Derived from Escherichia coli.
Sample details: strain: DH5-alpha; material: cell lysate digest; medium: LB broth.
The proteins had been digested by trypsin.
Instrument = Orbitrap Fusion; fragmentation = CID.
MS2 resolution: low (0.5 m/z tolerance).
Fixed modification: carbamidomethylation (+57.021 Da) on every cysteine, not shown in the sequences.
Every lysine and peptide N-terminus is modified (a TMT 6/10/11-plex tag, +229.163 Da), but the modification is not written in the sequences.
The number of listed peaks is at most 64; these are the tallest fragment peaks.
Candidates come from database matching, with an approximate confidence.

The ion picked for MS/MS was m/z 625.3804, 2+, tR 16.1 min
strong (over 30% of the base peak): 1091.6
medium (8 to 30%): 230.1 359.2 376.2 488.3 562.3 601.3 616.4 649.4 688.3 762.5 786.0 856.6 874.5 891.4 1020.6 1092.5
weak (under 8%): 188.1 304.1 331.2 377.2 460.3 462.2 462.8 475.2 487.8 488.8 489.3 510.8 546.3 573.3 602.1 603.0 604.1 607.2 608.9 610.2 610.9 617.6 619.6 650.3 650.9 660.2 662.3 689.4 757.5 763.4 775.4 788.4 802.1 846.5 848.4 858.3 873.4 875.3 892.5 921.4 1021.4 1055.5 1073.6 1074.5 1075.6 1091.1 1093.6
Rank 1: EEISSVK, 0.99
Modifications: only the fixed ones
Molecular formula: C49[13C]8H98N10[15N]2O18
Mass error: +10.5 ppm
Intensity explained: 51%
Bonds covered: 6 of 6
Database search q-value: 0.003
Protein match: Citrate synthase (gltA, P0ABH7)
Species: Escherichia coli
Cleavage: one end was not made by the enzyme
Fragment annotation: 331.2 a1 | 359.2 b1 | 376.2 y1 | 377.2 y1 isotope | 460.3 a2 | 475.2 y2 | 488.3 b2 | 562.3 y3 | 573.3 a3 | 601.3 b3 | 602.1 b3 isotope | 616.4 precursor-H2O++ | 649.4 y4 | 650.3 y4 isotope | 688.3 b4 | 689.4 b4 isotope | 757.5 b5-H2O | 762.5 y5 | 763.4 y5 isotope | 775.4 b5 | 846.5 a6 | 874.5 b6 | 875.3 b6 isotope | 891.4 y6 | 892.5 y6 isotope